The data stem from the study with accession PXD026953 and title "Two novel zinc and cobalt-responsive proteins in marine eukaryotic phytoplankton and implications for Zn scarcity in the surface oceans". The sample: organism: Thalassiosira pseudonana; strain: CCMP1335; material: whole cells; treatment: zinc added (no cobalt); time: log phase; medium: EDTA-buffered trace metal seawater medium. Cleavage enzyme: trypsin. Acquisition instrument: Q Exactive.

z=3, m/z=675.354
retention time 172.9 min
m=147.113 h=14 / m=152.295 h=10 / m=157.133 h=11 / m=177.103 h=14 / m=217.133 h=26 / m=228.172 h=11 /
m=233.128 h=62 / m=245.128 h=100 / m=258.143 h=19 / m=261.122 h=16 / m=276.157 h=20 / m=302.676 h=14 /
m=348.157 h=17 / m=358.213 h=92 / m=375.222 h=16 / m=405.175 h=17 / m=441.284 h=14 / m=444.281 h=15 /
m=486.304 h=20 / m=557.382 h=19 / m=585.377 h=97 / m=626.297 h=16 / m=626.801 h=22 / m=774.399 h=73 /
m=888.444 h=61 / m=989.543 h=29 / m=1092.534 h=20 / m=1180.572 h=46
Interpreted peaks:
147.113 y1
217.133 int PF-CO
228.172 b2
233.128 int PY-CO
245.128 int PF
258.143 y2-H2O
261.122 int PY
276.157 y2
348.157 int PYS
358.213 int PFI
375.222 y3
405.175 int PYSG
557.382 a5
585.377 b5
774.399 y7
888.444 y8
989.543 b9
1092.534 y10
Proposed peptide: KVPFIPYSGFNGDNLVEK (prob. 0.99)
Modifications: none
Share of listed intensity explained: 80%
Bonds covered: 9 of 17
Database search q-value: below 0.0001
Precursor neutral mass: 2023.040 Da